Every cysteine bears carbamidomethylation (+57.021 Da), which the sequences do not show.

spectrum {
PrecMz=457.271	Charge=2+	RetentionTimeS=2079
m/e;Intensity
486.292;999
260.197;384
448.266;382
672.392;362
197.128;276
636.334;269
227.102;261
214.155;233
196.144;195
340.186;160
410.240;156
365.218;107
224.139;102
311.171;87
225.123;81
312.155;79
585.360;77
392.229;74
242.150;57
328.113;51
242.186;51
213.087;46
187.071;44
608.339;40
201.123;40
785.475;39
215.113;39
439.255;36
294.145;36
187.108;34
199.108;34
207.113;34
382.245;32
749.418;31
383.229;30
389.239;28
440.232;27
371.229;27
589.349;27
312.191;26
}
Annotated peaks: 260.197: y(2) +IK | 389.239: y(3) +E | 486.292: y(4) +P | 585.360: y(5) +V | 672.392: y(6) +S | 785.475: y(7) +L | 242.150: b(2) +QL | 242.186: y(2)-H2O | 371.229: y(3)-H2O | 224.139: b(2)-H2O | 225.123: b(2)-NH3 | 311.171: b(3)-H2O | 312.155: b(3)-NH3 | 410.240: b(4)-H2O | 636.334: b(6)-H2O | 749.418: b(7)-H2O | 214.155: a(2) | 448.266: prec-H2O++ | 187.108: internal SV | 197.128: internal VP | 199.108: internal PE-CO | 201.123: internal LS | 227.102: internal PE | 340.186: internal PEI | 439.255: internal VPEI
Candidates:
#1 QLSVPEIK: 99%
Chemical formula: C41H72N10O13 | Share of listed intensity explained: 84% | Backbone bonds with an ion: 6 of 7 | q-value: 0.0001 | Species: Chaetomium thermophilum

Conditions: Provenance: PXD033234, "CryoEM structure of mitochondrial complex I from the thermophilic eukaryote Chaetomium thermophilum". The material is from Thermochaetoides thermophila. Purified complex I reduced with TCEP, alkylated with IAA, digested on S-Trap, C18 desalted; nanoLC on 50 cm C18 column, 45 min gradient, Orbitrap Fusion Lumos data-dependent HCD. Recorded for this sample: material: purified mitochondrial complex I. enzyme=trypsin. Instrument: Orbitrap Fusion Lumos; fragmentation: HCD.